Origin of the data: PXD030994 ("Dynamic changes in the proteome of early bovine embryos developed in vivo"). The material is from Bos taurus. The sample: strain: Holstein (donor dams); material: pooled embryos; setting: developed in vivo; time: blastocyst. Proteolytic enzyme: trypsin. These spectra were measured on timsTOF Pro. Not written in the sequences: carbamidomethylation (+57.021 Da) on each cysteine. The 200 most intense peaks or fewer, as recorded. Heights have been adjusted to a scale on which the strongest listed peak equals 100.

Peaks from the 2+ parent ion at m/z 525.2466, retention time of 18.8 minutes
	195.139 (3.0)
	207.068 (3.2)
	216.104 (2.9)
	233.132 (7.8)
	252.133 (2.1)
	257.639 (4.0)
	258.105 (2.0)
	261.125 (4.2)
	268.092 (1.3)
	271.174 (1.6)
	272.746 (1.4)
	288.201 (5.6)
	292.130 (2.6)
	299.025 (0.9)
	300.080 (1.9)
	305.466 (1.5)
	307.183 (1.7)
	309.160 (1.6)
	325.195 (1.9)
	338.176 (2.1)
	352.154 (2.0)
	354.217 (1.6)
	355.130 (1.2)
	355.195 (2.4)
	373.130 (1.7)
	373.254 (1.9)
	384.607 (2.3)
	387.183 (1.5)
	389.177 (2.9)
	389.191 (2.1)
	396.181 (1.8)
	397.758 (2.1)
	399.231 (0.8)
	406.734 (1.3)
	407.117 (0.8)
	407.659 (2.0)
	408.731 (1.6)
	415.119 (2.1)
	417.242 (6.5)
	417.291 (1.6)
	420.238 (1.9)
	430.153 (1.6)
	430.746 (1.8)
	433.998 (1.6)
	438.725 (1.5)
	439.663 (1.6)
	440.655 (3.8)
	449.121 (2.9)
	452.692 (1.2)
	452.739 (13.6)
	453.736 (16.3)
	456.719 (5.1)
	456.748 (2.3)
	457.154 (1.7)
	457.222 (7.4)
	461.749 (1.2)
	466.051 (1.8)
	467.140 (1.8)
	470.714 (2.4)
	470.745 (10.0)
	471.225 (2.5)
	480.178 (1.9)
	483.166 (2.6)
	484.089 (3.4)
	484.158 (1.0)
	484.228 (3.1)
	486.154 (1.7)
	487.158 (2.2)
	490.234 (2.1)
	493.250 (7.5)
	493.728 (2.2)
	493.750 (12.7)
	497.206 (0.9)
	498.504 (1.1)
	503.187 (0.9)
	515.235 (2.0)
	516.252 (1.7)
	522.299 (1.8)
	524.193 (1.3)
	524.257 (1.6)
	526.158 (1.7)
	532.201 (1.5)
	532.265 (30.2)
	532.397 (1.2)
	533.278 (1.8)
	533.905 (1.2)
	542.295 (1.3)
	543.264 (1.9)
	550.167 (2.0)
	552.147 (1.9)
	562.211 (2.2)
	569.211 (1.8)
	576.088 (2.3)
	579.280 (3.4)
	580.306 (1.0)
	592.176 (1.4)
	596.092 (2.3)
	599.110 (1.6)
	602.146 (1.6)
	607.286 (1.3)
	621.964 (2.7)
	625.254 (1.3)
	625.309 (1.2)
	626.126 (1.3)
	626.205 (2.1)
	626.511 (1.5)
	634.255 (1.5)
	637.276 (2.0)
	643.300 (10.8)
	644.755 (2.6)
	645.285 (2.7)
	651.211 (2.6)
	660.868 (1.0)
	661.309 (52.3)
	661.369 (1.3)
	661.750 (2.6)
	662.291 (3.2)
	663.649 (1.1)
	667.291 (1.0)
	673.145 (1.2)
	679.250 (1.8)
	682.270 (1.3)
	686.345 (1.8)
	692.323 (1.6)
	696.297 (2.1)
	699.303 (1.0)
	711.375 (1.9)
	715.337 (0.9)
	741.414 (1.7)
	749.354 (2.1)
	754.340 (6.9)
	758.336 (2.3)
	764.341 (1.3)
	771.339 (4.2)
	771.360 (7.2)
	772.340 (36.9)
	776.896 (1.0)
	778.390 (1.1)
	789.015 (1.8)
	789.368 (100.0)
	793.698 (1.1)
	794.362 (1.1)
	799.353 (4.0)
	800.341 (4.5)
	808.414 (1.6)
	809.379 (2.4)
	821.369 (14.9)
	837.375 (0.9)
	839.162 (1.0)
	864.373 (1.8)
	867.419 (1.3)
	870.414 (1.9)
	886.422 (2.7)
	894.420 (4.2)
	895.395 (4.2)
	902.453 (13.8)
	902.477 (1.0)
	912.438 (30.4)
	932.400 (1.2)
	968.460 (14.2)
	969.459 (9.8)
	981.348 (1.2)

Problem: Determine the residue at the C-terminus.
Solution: Arginine, written R.

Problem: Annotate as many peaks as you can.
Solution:
233.132 a2
258.105 int QE
261.125 b2
271.174 y2-NH3
288.201 y2
373.130 int QED
399.231 y3-H2O
417.242 y3
493.250 prec-CH4SO++
532.265 y4
643.300 y5-H2O
661.309 y5
771.360 y6-H2O
772.340 y6-NH3
789.368 y6
902.453 y7

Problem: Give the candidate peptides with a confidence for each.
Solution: M[Oxidation]LQEDELR [0.99]